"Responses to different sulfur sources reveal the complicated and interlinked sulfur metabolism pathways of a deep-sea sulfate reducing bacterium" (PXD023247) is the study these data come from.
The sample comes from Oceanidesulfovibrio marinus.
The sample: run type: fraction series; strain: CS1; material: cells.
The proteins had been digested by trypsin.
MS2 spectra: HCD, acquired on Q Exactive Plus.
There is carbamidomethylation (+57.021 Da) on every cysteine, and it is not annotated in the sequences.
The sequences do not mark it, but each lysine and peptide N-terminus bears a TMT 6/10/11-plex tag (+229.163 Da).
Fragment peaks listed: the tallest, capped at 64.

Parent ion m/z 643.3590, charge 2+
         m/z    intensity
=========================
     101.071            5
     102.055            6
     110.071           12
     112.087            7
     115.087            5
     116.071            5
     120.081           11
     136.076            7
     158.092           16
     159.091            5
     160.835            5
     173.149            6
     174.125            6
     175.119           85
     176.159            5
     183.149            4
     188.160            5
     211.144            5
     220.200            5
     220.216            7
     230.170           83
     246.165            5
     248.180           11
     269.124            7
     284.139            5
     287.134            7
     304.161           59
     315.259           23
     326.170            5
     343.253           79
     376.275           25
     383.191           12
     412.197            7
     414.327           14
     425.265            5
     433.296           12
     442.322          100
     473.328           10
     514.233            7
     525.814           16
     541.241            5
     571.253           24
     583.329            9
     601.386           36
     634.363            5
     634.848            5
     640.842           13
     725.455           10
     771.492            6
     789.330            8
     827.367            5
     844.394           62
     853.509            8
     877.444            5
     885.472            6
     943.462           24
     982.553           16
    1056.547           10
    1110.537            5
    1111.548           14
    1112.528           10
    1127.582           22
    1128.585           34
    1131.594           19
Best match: LVPWQEER [0.99]
PTMs: only the fixed ones | Formula: C56[13C]4H93N14[15N]O16 | Calculated monoisotopic mass: 1284.7029 Da | Share of listed intensity explained: 60% | Backbone bonds with an ion: 6 of 7 | Neutral mass: 1284.703 Da | Stretches of unproven order: P3-W4
Peak identities: 442.32: b2; 175.12: y1; 230.17: whole tag; 343.25: b1; 844.39: y6; 304.16: y2; 943.46: y7; 315.26: a1; 158.09: y1-NH3; 982.55: b6; 414.33: a2; 725.46: b4; 853.51: b5; 412.20: int(PWQ); 112.09: immonium R-NH3; 287.13: y2-NH3; 102.06: immonium E; 101.07: immonium Q; 284.14: int(PW); 541.24: int(PWQE); 159.09: immonium W; 827.37: y6-NH3; 634.85: precursor-NH3++